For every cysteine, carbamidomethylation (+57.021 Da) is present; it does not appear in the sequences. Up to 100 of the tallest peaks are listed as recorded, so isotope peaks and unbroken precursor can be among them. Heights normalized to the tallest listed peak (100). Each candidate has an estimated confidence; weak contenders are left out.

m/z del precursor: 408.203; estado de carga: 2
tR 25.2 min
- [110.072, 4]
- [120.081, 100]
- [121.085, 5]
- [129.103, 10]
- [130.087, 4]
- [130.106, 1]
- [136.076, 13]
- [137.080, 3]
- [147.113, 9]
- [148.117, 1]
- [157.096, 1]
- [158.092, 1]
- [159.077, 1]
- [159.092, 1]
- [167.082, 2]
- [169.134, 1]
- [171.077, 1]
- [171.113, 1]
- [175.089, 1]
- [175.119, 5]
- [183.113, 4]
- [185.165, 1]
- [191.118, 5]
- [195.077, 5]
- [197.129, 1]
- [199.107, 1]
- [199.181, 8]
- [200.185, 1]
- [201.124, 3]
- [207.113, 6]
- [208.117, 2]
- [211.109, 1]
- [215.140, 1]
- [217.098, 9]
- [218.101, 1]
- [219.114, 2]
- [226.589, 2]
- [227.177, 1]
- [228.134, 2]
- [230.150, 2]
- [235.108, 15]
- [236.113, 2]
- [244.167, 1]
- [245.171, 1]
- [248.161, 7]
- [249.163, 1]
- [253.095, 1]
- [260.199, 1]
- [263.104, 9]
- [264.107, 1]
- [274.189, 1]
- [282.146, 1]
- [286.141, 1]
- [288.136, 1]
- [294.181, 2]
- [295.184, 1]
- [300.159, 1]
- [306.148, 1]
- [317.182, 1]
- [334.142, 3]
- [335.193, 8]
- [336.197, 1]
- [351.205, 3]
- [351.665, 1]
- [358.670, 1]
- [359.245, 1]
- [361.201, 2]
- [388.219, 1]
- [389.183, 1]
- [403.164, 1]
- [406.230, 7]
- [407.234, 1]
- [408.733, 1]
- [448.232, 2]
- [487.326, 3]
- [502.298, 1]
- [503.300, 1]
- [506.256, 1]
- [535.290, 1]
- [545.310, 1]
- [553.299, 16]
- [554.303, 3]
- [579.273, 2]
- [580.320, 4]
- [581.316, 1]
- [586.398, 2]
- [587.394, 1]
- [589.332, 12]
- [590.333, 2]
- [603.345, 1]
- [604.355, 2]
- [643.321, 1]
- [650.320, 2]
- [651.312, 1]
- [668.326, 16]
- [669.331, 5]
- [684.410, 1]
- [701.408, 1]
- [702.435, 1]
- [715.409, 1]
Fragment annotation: 147.113 y1, 248.161 y2, 335.193 y3, 406.230 y4, 553.299 y5, 668.326 y6, 263.104 b2, 129.103 y1-H2O, 130.087 y1-NH3, 230.150 y2-H2O, 317.182 y3-H2O, 388.219 y4-H2O, 535.290 y5-H2O, 650.320 y6-H2O, 235.108 a2, 159.077 int. AS, 191.118 int. FA-CO, 219.114 int. FA, 288.136 int. FAS-H2O, 306.148 int. FAS, 334.142 int. DFA, 120.081 immonium F, 121.085 immonium F iso1, 130.106 y1-H2O iso1, 148.117 y1 iso1, 236.113 a2 iso1, 249.163 y2 iso1, 264.107 b2 iso1, 336.197 y3 iso1, 407.234 y4 iso1, 554.303 y5 iso1, 669.331 y6 iso1
Match: FDFASTK
Conf.: 0.99
Mods: none | Monoisotopic mass: 814.3861 Da | Explained intensity: 63% | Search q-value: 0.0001 | Precursor neutral mass: 814.391 Da | Order not shown by the fragments: none

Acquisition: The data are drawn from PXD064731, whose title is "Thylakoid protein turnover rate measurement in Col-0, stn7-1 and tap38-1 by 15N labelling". Sample: Arabidopsis thaliana. Experimental condition: strain: Col-0; genotype: wild type; treatment: 15N metabolic labelling. The peptides come from proteins digested with trypsin. Measured on Orbitrap Exploris 240 (HCD).